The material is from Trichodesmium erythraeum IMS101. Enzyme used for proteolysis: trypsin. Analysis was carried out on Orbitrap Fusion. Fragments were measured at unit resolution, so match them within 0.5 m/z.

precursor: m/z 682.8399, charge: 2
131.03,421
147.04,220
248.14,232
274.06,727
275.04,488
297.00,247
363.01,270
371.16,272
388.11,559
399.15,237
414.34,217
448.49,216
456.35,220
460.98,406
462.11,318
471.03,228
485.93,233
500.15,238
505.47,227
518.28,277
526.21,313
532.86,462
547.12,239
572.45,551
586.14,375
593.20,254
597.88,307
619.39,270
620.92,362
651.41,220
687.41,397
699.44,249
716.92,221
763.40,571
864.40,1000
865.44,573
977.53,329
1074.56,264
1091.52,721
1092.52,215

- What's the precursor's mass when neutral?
  Subtract 1.00728 from the m/z and multiply the result by 2: 1363.665 Da.

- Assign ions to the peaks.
  147.04 -> y1 +K | 248.14 -> y2 +T | 763.40 -> y7 | 864.40 -> y8 +T | 977.53 -> y9 +I | 1091.52 -> y10 +N | 274.06 -> b2 +IC[Carbamidomethyl] | 388.11 -> b3 +N | 1074.56 -> y10-NH3 | 371.16 -> b3-NH3 | 865.44 -> y8+i | 1092.52 -> y10+i

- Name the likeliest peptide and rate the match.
  IC[Carbamidomethyl]NITTGEEVTK
Estimated confidence: 0.99
Alternative assignments: none close